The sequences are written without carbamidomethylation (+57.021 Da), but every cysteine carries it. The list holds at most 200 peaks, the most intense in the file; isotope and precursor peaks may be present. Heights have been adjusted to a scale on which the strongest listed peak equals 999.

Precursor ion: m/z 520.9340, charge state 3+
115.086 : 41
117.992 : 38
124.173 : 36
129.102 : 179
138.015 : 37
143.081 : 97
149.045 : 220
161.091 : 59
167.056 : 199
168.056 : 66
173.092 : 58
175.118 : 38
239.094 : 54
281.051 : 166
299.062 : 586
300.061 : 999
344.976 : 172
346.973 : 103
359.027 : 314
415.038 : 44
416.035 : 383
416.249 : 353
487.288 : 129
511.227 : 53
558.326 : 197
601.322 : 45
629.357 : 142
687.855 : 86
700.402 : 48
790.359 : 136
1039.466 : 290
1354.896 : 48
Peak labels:
416.249: y4
487.288: y5
558.326: y6
629.357: y7
700.402: y8
790.359: b8
129.102: y1-H2O
173.092: a2
Assignment: AEKTDSSAAAAAAPATK
Match confidence: very likely
Modifications: none; Molecular formula: C64H109N19O26; Theoretical neutral mass: 1559.7791 Da; Protein's organism: Arabidopsis thaliana; Neutral mass: 1559.780 Da; Stretches of unproven order: A1-A8, P14-K17

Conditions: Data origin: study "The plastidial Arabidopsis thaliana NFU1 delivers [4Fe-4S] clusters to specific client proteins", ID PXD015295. The sample was taken from Arabidopsis thaliana. The sample: material: seedlings; time: 14 days; extract: anti-GFP co-immunoprecipitate. Digestion: trypsin. Spectra were acquired on Q Exactive. Peaks come from MaxQuant's processed lists, in which most multiply charged fragments are given as 1+.